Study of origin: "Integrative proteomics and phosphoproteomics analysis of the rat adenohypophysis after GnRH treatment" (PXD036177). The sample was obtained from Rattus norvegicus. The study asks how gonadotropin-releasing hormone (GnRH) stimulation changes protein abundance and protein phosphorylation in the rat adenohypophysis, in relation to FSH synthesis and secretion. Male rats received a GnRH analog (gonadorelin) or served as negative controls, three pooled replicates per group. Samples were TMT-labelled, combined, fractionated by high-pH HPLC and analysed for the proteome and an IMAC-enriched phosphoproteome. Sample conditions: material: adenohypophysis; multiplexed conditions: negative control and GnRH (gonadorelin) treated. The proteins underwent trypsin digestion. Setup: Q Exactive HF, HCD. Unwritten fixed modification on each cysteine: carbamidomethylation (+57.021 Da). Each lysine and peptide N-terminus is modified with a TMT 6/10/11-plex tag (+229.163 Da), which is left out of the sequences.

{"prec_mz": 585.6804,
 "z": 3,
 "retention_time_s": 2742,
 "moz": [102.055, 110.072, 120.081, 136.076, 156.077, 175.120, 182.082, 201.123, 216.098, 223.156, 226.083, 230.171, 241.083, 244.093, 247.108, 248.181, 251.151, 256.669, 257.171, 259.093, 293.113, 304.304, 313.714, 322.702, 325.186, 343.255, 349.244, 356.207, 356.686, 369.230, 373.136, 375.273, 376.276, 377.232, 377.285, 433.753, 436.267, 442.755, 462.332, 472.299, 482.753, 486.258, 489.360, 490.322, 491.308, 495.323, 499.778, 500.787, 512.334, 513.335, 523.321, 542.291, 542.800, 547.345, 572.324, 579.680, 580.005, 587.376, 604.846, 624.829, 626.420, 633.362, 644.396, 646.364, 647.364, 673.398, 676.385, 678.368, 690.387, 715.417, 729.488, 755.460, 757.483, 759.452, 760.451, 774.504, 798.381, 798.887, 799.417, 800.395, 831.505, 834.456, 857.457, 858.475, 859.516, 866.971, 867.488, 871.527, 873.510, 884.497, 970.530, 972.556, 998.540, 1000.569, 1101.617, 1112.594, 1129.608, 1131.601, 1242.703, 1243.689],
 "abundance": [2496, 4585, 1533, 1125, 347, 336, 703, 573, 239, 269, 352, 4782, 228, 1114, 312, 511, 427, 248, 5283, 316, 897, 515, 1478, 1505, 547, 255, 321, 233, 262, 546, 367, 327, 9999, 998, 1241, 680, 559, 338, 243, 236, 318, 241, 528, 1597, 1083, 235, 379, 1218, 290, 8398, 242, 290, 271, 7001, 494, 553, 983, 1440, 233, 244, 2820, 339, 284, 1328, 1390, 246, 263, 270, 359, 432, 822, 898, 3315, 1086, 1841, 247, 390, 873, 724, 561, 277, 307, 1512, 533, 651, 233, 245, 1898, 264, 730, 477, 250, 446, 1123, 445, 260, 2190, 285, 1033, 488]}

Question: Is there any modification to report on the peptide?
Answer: None.

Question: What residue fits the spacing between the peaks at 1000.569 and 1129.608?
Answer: Between the peaks lies a gap of 129.039, matching glutamate (E), for which the residue mass is 129.043.

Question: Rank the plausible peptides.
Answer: FLGPLNEELHK [99%]

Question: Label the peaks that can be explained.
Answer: 376.28 -> y1 +K; 513.34 -> y2 +H; 257.17 -> y2++; 626.42 -> y3 +L; 313.71 -> y3++; 755.46 -> y4 +E; 884.50 -> y5 +E; 442.76 -> y5++; 998.54 -> y6 +N; 499.78 -> y6++; 604.85 -> y8++ +PL; 633.36 -> y9++ +G; 490.32 -> b2 +FL; 547.35 -> b3 +G; 644.40 -> b4 +P; 757.48 -> b5 +L; 871.53 -> b6 +N; 1000.57 -> b7 +E; 1129.61 -> b8 +E; 1242.70 -> b9 +L; 690.39 -> b10++ +H; 495.32 -> y2-H2O; 369.23 -> y4-H2O++; 867.49 -> y5-NH3; 433.75 -> y5-H2O++; 1112.59 -> b8-NH3; 349.24 -> a1; 462.33 -> a2; 729.49 -> a5; 1101.62 -> a8; 579.68 -> prec-H2O+++; 580.01 -> prec-NH3+++; 216.10 -> int(NE-CO); 223.16 -> int(LH-CO); 226.08 -> int(NE-H2O); 241.08 -> int(EE-H2O); 244.09 -> int(NE); 251.15 -> int(LH); 259.09 -> int(EE); 325.19 -> int(PLN); 373.14 -> int(NEE); 102.06 -> immonium E; 110.07 -> immonium H; 120.08 -> immonium F; 230.17 -> whole tag

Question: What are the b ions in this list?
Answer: b2, b3, b4, b5, b6, b7, b8, b9 and b10.

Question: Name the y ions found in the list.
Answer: y1, y2, y3, y4, y5, y6, y8 and y9.